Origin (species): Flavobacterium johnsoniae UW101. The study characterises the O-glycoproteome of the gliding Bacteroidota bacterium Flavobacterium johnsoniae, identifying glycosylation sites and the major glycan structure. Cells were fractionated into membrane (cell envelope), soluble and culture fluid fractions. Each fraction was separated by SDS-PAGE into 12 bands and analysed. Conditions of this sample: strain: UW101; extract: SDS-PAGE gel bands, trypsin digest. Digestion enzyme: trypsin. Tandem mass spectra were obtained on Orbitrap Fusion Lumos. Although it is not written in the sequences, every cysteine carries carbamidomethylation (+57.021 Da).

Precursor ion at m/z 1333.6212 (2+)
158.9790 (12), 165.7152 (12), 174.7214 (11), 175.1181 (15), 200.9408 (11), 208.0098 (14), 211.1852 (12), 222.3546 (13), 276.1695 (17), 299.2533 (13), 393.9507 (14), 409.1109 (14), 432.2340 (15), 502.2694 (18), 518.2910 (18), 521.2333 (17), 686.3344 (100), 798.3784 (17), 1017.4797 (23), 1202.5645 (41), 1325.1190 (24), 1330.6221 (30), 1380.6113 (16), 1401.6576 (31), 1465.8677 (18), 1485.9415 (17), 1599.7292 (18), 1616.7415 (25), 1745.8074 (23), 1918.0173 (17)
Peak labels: {"y1 +R": 175.1181, "y4 +AQQ": 502.2694, "y8": 1017.4797, "y10 +AN": 1202.5645, "y11 +Q": 1330.6221, "y12 +A": 1401.6576, "y14 +SQ": 1616.7415, "b2 +FK": 276.1695, "y14-NH3": 1599.7292, "precursor-NH3 2+": 1325.1190}
Putative peptide: FKQDAANFQSQAQANGQQW[+15.9949]AQQR
Confidence: very weak, 35%
Measured neutral mass: 2665.228 Da